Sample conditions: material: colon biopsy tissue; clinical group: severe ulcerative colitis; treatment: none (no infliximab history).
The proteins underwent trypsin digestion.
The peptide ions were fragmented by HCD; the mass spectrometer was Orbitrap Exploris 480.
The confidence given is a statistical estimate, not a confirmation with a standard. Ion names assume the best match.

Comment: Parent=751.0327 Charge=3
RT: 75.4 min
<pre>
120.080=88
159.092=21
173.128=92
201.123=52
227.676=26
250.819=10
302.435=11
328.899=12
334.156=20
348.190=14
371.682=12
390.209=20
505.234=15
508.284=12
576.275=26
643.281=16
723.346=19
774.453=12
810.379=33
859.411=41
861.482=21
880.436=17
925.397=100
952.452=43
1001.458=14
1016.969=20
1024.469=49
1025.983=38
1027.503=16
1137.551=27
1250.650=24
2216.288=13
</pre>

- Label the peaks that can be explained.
  y8 (925.40), a2 (173.13), imm(F) (120.08), b2 (201.12), y9 (1024.47), y16++ (952.45), y15++ (859.41), y17++ (1025.98), y7 (810.38), y10 (1137.55), y5 (576.28), y11 (1250.65), imm(W) (159.09), y17-H2O++ (1016.97), int(FW) (334.16), y3 (390.21), y6 (723.35), y4 (505.23), b8 (1001.46), b3 (348.19)

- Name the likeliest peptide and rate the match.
    SLFWENSHLLVN(deam)SFADNTR, probability 0.99

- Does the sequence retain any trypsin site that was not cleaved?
  None.

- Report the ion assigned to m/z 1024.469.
  m/z 1024.469 is identified as y9, representing the last 9 residues (VNSFADNTR), charge 1+.

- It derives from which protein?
  ADP-ribosyl cyclase/cyclic ADP-ribose hydrolase 2 (BST1, Q10588), residues 106 to 124.